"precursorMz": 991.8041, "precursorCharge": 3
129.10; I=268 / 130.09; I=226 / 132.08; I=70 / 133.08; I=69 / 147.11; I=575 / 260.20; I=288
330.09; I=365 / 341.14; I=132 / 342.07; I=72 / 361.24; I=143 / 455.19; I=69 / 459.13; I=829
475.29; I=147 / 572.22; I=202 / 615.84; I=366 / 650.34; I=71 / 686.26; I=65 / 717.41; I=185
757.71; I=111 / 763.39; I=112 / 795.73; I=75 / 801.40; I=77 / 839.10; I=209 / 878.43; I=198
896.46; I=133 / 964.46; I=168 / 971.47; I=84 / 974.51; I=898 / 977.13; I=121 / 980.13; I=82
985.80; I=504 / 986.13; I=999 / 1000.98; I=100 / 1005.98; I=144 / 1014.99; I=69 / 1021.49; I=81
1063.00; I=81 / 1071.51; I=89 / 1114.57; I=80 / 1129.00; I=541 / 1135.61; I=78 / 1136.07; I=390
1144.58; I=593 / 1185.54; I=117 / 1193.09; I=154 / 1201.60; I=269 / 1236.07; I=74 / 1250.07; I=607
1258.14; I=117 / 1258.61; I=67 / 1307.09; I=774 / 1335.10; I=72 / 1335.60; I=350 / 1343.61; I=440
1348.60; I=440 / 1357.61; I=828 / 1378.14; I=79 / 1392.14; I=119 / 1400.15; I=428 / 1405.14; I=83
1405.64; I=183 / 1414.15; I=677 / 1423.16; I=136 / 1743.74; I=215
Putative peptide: C[+39.9949]WELNPQDRPSFTELREDLENTLK
Confidence: 0.75
Identified fragments: 129.10 y1-H2O, 130.09 y1-NH3, 147.11 y1, 260.20 y2, 330.09 b2, 341.14 internal PQD, 361.24 y3, 455.19 internal NPQD, 459.13 b3, 475.29 y4, 572.22 b4, 615.84 y10²⁺, 686.26 b5, 717.41 y6, 839.10 y21³⁺, 896.46 y15²⁺, 974.51 y16²⁺, 985.80 parent-H2O³⁺, 986.13 parent-NH3³⁺, 1129.00 b18²⁺, 1136.07 y19-NH3²⁺, 1144.58 y19²⁺, 1185.54 b19²⁺, 1193.09 y20-NH3²⁺, 1201.60 y20²⁺, 1250.07 b20²⁺, 1258.14 y21²⁺, 1307.09 b21²⁺, 1348.60 b22-H2O²⁺, 1357.61 b22²⁺, 1405.14 b23-H2O²⁺, 1405.64 b23-NH3²⁺, 1414.15 b23²⁺, 1743.74 b14

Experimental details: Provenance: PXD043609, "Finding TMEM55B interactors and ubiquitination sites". This one is from Homo sapiens. Conditions of this sample: strain: U2OS; material: cells; genotype: overexpression of TMEM55B-GFP; extract: GFP immunoprecipitation, gel bands. For digestion, trypsin was used. Fragment spectra were generated by HCD and measured on Orbitrap Fusion Lumos.